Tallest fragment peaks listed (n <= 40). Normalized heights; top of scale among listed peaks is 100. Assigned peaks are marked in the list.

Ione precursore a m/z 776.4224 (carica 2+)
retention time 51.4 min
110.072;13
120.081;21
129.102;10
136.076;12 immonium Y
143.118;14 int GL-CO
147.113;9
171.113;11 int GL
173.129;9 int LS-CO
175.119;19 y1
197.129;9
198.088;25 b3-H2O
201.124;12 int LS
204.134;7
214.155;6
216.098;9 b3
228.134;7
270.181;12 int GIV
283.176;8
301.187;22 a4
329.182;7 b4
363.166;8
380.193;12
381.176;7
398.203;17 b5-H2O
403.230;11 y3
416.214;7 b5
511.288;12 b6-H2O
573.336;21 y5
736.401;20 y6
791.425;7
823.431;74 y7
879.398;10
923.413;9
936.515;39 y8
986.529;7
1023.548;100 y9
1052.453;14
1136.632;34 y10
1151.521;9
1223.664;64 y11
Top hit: GTGLSLSISYGIVER
How sure: firm
Mods: none
Calculated monoisotopic mass: 1550.8304 Da
Precursor error: -0.1 ppm
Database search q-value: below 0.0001
Source protein: histidine kinase (hoxJ, Q7WXU0)
Taxon: Cupriavidus necator
Precursor neutral mass: 1550.830 Da

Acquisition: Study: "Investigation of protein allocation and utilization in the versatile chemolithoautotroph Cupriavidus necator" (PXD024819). Derived from Cupriavidus necator H16. Recorded for this sample: strain: H16 (DSM 428); genome: GCA_000009285.2; material: whole cells; setting: chemostat steady state; medium: minimal medium, ammonium limitation (fructose carbon source); dilution rate: 0.20 per hour. enzyme=trypsin. Measured on Q Exactive HF (HCD).